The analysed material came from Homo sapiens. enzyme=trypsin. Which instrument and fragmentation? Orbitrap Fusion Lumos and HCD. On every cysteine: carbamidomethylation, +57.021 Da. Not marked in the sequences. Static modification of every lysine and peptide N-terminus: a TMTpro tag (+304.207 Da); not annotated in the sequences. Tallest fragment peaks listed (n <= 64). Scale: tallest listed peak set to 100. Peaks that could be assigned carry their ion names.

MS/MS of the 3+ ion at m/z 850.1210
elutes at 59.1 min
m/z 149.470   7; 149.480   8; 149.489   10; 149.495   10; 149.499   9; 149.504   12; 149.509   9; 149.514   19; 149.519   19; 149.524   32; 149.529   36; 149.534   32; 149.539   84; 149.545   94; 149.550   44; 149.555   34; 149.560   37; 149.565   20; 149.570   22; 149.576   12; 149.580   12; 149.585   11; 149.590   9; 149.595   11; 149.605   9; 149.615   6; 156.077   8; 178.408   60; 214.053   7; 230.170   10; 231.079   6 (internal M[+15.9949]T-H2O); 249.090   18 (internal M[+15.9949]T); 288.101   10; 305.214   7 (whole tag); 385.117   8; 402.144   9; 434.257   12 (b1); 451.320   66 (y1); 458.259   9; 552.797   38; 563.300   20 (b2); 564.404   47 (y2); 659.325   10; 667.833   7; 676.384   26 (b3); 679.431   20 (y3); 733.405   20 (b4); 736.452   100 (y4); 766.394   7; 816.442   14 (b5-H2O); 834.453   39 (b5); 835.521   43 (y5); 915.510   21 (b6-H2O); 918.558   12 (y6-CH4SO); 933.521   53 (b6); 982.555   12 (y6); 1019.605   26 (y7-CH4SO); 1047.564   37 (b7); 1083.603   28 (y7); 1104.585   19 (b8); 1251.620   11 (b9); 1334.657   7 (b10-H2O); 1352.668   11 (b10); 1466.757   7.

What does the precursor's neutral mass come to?
The calculation (m/z − 1.00728) × 3 returns 2547.341 Da.

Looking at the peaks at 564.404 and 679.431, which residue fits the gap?
Gap of 115.027 observed, consistent with residue mass 115.027 for aspartate (D).

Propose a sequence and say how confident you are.
EELGTVNGM[+15.9949]TITM[+15.9949]VGDLK (99%)

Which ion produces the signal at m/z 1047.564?
It is b7 at m/z 1047.564: the first 7 residues (EELGTVN), charge 1+.